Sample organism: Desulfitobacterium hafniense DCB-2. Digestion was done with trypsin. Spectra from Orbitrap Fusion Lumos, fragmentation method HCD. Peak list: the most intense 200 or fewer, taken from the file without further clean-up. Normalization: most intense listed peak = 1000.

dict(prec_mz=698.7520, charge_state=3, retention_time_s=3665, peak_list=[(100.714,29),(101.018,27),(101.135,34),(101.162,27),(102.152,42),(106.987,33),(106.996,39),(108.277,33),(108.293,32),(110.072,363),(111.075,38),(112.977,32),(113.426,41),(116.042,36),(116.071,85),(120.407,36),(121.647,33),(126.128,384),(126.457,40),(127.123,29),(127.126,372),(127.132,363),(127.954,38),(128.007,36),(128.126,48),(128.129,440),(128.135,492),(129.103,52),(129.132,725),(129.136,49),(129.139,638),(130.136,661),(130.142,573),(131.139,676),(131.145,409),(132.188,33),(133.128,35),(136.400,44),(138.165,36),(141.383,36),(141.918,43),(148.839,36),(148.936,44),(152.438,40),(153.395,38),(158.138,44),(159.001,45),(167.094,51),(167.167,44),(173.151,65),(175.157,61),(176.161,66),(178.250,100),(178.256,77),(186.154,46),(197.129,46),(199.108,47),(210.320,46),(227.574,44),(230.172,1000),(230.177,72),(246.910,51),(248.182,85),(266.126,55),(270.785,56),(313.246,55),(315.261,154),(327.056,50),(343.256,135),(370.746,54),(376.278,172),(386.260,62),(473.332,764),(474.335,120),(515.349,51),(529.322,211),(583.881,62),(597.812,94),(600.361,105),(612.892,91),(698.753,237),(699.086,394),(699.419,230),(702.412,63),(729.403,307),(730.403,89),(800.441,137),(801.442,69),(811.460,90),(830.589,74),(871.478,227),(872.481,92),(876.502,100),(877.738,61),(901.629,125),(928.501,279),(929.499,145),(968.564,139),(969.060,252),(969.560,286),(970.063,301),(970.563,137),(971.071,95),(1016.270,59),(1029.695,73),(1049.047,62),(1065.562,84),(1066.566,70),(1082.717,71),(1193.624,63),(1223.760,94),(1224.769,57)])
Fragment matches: y1+ 376.278, y2+ 473.332, y3+ 830.589, y4+ 901.629, y5+ 1029.695, y5++ 515.349, y6++ 583.881, y7+ 1223.760, y13++ 876.502, b1+ 343.256, b3+ 529.322, b4+ 600.361, b5+ 729.403, b6+ 800.441, b7+ 871.478, b8+ 928.501, b9+ 1065.562, b10+ 1193.624, b12++ 811.460, a1+ 315.261, precursor+++ 698.753, internal HQ 266.126, Imm-H 110.072, whole tag 230.172, tag reporter 126.128, tag reporter 127.123, tag reporter 127.126, tag reporter 127.132, tag reporter 128.126, tag reporter 128.129, tag reporter 128.135, tag reporter 129.132, tag reporter 129.136, tag reporter 129.139, tag reporter 130.136, tag reporter 130.142, tag reporter 131.139, tag reporter 131.145, Imm-H iso1 111.075, y2+ iso1 474.335, precursor+++ iso1 699.086, precursor+++ iso2 699.419, b5+ iso1 730.403, b6+ iso1 801.442, b7+ iso1 872.481, b8+ iso1 929.499, b9+ iso1 1066.566, y7+ iso1 1224.769
Likeliest peptide: (+229.16)-LGEAEAAGHQAK(+229.16)PK(+229.16) 0.99
Matched intensity: 75% | Backbone bonds with an ion: 12 of 13 | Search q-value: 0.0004